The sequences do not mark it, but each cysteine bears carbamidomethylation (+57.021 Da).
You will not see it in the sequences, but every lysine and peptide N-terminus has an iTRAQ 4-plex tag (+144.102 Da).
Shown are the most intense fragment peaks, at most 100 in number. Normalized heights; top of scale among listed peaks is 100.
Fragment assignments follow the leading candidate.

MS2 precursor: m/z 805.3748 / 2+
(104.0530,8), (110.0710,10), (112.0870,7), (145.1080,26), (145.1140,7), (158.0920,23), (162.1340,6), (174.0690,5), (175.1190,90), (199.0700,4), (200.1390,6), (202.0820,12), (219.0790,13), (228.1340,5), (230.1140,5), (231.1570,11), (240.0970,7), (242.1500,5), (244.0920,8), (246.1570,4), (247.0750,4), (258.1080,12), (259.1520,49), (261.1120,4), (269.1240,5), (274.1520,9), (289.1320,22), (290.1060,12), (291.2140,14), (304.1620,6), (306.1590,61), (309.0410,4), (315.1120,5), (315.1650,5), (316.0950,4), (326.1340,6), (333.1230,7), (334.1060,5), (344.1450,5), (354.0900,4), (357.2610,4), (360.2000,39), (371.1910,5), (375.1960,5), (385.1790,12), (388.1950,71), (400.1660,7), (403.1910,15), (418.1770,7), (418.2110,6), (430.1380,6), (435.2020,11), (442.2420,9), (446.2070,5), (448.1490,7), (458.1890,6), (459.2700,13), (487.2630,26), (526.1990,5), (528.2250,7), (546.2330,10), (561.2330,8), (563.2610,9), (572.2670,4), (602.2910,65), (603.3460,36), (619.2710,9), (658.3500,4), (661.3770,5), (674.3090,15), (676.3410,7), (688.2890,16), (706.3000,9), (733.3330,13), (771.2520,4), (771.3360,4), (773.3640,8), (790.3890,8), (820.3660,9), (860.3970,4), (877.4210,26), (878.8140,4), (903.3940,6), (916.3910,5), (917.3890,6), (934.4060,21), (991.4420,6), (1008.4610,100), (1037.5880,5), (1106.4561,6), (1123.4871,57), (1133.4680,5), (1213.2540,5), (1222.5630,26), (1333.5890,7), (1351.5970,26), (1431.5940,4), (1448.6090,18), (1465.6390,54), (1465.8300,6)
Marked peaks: {"175.1190": "y1", "306.1590": "y2", "435.2020": "y3", "563.2610": "y4", "676.3410": "y5", "790.3890": "y6", "877.4210": "y7", "1008.4610": "y8", "1123.4871": "y9", "1222.5630": "y10", "1351.5970": "y11", "259.1520": "b1", "388.1950": "b2", "487.2630": "b3", "602.2910": "b4", "733.3330": "b5", "820.3660": "b6", "934.4060": "b7", "158.0920": "y1-NH3", "289.1320": "y2-NH3", "418.1770": "y3-NH3", "546.2330": "y4-NH3", "773.3640": "y6-NH3", "860.3970": "y7-NH3", "991.4420": "y8-NH3", "1106.4561": "y9-NH3", "1333.5890": "y11-H2O", "916.3910": "b7-H2O", "231.1570": "a1", "360.2000": "a2", "459.2700": "a3", "200.1390": "internal-NI-CO", "202.0820": "internal-SN", "219.0790": "internal-MS", "228.1340": "internal-NI", "230.1140": "internal-QE-CO", "240.0970": "internal-QE-H2O", "242.1500": "internal-IQ", "247.0750": "internal-DM", "258.1080": "internal-QE", "315.1120": "internal-MSN-H2O", "315.1650": "internal-SNI", "316.0950": "internal-DMS-H2O", "326.1340": "internal-EVD-H2O", "333.1230": "internal-MSN", "334.1060": "internal-DMS", "344.1450": "internal-EVD", "371.1910": "internal-IQE", "446.2070": "internal-MSNI", "448.1490": "internal-DMSN", "104.0530": "immonium M", "112.0870": "immonium R-NH3", "145.1080": "intact tag", "917.3890": "b7-H2O iso1"}
Assignment: NEVDMSNIQEMR
Probability: 99%
Lower-ranked matches: -
Modifications: only the fixed ones | Mass error: -0.5 ppm | Bond coverage: 11 of 11 | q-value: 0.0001 | Protein: Dihydrolipoyllysine-residue succinyltransferase component of 2-oxoglutarate dehydrogenase complex, mitochondrial (Dlst, Q9D2G2) | Protein positions: 253-264 | Species: Mus musculus

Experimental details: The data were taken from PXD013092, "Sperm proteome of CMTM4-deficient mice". The biological source of the sample is Mus musculus. Sample conditions: material: sperm; itraq mix: Cmtm4 knockout and wild type. Protease for the digest: trypsin. Source instrument: Q Exactive.